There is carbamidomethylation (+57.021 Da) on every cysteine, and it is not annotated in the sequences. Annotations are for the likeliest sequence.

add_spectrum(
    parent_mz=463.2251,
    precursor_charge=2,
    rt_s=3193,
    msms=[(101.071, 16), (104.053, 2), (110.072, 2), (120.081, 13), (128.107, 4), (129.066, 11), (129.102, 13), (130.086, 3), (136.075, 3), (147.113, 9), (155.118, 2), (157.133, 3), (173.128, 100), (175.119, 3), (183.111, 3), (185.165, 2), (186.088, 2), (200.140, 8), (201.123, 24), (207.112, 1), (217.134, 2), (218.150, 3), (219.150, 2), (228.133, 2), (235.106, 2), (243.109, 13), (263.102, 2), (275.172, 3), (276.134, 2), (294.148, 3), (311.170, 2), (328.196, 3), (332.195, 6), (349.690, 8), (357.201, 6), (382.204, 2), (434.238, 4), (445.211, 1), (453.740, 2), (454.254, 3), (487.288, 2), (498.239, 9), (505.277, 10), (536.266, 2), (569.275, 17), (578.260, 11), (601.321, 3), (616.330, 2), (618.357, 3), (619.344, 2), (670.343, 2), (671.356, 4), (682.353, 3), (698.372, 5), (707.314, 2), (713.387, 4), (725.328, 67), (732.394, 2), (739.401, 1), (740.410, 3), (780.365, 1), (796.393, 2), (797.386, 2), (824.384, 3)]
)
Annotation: 147.113 = y1 +K | 218.150 = y2 +A | 275.172 = y3 +G | 332.195 = y4 +G | 578.260 = y6 +DM | 725.328 = y7 +F | 201.123 = b2 +TV | 129.102 = y1-H2O | 130.086 = y1-NH3 | 200.140 = y2-H2O | 707.314 = y7-H2O | 183.111 = b2-H2O | 445.211 = b4-H2O | 173.128 = a2 | 101.071 = int(GA-CO) | 129.066 = int(GA) | 186.088 = int(GGA) | 235.106 = int(FD-CO) | 263.102 = int(FD) | 104.053 = Imm-M | 120.081 = Imm-F
Call: TVFDMGGAK
Est. probability: 99%
Runners-up: none in contention
PTMs: none
Chemical formula: C40H64N10O13S
Calculated monoisotopic mass: 924.4375 Da
Mass error: -2.0 ppm
Matched intensity: 66%
Backbone bonds with an ion: 6 of 8
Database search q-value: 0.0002

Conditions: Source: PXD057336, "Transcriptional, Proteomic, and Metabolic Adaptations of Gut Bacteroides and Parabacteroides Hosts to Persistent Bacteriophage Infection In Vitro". For digestion, trypsin was used. How were the spectra acquired? On Orbitrap Exploris 480, using HCD.